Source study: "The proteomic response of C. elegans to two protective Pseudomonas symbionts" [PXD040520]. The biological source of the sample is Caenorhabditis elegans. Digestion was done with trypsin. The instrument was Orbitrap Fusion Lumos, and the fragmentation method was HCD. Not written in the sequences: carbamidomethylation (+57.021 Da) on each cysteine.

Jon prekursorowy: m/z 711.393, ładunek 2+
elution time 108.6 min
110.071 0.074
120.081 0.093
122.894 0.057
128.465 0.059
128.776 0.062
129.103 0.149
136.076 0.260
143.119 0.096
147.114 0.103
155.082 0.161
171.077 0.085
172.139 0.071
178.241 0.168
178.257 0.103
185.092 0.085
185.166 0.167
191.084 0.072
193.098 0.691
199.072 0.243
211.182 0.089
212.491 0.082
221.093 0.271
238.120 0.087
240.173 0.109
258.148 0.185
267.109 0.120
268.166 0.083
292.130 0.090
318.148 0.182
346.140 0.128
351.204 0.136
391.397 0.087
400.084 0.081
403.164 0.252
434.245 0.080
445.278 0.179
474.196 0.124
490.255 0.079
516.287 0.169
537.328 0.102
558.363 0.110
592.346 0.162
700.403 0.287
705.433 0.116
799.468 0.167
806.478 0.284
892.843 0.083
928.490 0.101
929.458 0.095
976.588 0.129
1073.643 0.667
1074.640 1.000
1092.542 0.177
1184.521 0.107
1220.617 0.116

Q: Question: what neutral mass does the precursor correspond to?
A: M = (m/z − 1.00728) × 2 = 1420.771 Da.

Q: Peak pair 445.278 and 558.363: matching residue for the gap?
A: The interval measures 113.085 and matches leucine or isoleucine (L/I), residue mass 113.084.

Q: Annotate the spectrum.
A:
y1	147.114
y4	445.278
y5	558.363
y6	705.433
y7	806.478
y9	976.588
y10	1073.643
y10++	537.328
b2	221.093
y1-H2O	129.103
y2-NH3	258.148
y11-H2O++	592.346
a2	193.098
int. PGI	268.166
int. PGITF	516.287
immonium F	120.081
immonium Y	136.076

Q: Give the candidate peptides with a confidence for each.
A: GYQPGITFIAVQK
P(correct): 99%

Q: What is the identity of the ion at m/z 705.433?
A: m/z 705.433 is identified as y6, representing the last 6 residues (FIAVQK), charge 1+.